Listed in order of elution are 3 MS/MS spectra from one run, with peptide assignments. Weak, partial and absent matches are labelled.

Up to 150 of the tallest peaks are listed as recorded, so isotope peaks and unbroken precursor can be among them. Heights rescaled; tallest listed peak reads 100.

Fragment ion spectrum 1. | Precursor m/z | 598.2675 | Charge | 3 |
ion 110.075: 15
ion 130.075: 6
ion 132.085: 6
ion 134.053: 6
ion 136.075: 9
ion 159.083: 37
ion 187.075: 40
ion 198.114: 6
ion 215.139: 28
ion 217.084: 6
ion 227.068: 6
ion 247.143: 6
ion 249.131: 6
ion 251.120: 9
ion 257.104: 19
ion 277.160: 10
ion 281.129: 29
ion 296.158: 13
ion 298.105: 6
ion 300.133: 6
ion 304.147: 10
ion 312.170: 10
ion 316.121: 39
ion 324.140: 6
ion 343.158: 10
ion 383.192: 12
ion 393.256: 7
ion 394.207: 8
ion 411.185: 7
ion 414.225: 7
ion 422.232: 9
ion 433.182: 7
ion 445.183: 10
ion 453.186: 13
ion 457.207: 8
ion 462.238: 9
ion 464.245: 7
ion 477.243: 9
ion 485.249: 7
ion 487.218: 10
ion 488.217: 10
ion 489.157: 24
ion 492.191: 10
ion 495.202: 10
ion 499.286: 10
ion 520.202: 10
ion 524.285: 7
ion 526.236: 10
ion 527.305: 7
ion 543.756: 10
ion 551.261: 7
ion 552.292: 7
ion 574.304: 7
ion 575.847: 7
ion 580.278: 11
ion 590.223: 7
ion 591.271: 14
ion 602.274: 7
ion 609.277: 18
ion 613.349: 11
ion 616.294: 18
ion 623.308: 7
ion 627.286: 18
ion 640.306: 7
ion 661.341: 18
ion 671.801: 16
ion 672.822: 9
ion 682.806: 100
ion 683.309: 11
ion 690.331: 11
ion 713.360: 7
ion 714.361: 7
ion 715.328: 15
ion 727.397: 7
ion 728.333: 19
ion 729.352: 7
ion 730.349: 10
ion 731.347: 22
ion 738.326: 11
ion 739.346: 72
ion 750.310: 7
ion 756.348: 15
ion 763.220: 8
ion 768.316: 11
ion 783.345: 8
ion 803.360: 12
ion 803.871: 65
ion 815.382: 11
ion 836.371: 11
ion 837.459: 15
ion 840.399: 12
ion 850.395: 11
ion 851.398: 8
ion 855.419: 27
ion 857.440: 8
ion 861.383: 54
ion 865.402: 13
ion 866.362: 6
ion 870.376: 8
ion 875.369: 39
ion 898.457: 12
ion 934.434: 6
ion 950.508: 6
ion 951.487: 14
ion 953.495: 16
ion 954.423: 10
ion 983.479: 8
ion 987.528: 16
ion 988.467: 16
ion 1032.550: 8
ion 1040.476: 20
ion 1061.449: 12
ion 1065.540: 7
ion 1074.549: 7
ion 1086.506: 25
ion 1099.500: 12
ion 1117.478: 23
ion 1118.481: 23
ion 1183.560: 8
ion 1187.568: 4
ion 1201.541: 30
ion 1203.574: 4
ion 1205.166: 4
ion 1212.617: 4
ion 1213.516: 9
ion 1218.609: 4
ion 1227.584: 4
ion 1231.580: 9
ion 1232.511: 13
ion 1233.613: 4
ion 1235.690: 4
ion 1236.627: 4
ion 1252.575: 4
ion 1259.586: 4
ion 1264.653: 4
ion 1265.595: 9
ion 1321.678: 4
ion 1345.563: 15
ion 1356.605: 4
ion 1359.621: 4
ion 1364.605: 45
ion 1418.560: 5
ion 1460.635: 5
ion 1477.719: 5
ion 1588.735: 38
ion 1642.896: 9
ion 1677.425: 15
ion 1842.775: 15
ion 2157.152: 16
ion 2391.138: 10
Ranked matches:
  ADEIYDCKVEHWGLD - confident
Mods: none | Calculated mass: 1791.7774 Da | Precursor mass error: +1.8 ppm | Order taken from the database: H11-W12, G13-D15
Peak assignments: 304.147 -> y3; 627.286 -> y5; 756.348 -> y6; 855.419 -> y7; 983.479 -> y8; 1086.506 -> y9; 543.756 -> y9²⁺; 1201.541 -> y10; 1364.605 -> y11; 682.806 -> y11²⁺; 1477.719 -> y12; 739.346 -> y12²⁺; 803.871 -> y13²⁺; 861.383 -> y14²⁺; 187.075 -> b2; 316.121 -> b3; 609.277 -> y5-H2O; 738.326 -> y6-H2O; 1183.560 -> y10-H2O; 1460.635 -> y12-NH3; 730.349 -> y12-H2O²⁺; 1588.735 -> y13-H2O; 298.105 -> b3-H2O; 411.185 -> b4-H2O; 159.083 -> a2; 453.186 -> int EHW; 495.202 -> int IYDC; 110.075 -> Imm-H; 136.075 -> Imm-Y; 683.309 -> y11²⁺ M+1

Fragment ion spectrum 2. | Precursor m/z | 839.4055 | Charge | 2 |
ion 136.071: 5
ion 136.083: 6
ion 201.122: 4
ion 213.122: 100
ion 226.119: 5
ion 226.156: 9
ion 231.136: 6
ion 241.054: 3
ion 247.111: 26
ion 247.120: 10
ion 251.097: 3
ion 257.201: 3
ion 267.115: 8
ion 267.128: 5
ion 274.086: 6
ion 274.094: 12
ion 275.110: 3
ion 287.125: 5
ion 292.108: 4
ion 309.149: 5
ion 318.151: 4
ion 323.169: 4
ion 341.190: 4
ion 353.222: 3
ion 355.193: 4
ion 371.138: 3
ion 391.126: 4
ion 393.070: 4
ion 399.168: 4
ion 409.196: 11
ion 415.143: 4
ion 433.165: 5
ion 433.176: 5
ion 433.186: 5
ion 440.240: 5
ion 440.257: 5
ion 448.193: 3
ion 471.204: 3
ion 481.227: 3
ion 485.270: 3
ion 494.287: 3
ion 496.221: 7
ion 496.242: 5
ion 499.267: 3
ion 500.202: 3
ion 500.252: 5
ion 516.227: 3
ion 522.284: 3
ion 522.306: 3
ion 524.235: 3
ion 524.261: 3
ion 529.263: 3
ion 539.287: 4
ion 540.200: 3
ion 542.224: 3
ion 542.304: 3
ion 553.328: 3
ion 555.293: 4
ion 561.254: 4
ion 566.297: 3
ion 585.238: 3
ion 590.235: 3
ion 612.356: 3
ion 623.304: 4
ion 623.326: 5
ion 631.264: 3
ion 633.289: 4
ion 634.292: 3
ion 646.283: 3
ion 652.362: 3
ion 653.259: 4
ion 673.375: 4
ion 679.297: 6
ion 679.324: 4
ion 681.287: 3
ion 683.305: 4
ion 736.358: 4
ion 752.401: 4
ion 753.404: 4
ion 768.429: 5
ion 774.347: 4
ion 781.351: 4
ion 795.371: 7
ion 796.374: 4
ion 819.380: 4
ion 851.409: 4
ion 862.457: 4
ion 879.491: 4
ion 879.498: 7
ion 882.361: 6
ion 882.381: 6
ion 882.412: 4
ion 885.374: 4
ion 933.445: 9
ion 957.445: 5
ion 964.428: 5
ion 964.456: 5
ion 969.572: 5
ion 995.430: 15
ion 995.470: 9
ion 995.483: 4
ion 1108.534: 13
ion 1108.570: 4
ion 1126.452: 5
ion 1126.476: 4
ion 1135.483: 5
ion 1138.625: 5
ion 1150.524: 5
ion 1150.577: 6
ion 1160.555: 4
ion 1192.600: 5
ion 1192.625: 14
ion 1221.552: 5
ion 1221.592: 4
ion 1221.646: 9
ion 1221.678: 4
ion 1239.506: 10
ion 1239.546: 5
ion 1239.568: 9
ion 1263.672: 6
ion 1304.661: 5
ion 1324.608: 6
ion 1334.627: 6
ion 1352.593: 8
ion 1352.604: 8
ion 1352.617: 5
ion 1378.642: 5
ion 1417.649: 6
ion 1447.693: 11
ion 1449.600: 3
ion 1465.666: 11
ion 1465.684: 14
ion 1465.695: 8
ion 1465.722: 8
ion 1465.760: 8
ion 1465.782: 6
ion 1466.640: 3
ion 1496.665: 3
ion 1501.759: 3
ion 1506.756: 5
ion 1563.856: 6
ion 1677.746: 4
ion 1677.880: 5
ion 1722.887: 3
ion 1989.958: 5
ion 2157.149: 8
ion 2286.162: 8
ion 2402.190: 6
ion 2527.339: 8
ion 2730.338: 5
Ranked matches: unknown

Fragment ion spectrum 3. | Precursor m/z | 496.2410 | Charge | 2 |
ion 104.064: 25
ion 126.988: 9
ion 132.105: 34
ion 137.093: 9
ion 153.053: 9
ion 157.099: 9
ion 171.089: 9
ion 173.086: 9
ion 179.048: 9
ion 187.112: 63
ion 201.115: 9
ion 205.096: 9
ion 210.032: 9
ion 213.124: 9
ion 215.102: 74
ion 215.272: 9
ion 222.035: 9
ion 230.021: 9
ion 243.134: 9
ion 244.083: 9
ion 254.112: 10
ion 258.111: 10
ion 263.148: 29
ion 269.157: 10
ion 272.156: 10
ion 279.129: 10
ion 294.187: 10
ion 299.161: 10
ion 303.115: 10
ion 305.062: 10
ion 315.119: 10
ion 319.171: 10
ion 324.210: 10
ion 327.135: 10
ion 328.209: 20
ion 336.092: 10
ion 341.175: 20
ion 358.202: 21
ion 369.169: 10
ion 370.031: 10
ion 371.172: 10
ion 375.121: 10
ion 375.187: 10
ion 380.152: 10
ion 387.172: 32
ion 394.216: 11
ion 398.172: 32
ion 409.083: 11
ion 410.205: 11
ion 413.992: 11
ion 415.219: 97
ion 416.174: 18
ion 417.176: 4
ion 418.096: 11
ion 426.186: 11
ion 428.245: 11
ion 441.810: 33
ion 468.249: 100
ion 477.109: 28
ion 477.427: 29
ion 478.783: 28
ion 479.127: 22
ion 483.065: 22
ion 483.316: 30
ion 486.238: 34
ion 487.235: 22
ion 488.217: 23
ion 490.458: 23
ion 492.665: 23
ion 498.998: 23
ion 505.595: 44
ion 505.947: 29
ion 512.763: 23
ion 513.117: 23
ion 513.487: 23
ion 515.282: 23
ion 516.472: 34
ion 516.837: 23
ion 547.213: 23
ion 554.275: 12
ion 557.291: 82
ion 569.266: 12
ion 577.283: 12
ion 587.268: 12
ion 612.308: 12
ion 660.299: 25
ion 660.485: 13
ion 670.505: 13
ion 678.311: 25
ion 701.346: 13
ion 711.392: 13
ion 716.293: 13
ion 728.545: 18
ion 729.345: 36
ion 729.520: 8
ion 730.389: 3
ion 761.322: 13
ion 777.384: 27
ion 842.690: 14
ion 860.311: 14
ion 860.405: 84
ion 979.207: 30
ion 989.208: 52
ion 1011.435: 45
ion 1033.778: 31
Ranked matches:
  DVVTAAGDML - probable
Mods: none | Calculated mass: 990.4692 Da | Precursor mass error: -1.8 ppm | Order taken from the database: D1-V2, G7-D8
Peak assignments: 132.105 -> y1; 263.148 -> y2; 577.283 -> y6; 678.311 -> y7; 777.384 -> y8; 215.102 -> b2; 415.219 -> b4; 486.238 -> b5; 557.291 -> b6; 729.345 -> b8; 860.405 -> b9; 417.176 -> y4-H2O; 488.217 -> y5-H2O; 660.299 -> y7-H2O; 468.249 -> b5-H2O; 187.112 -> a2; 701.346 -> a8; 487.235 -> parent-H2O²⁺

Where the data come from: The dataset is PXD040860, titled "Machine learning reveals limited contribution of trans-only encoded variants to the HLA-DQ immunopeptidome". The sample was sourced from Homo sapiens. Keep in mind that nobody digested this sample with a protease before measuring it. Acquired on TripleTOF 5600.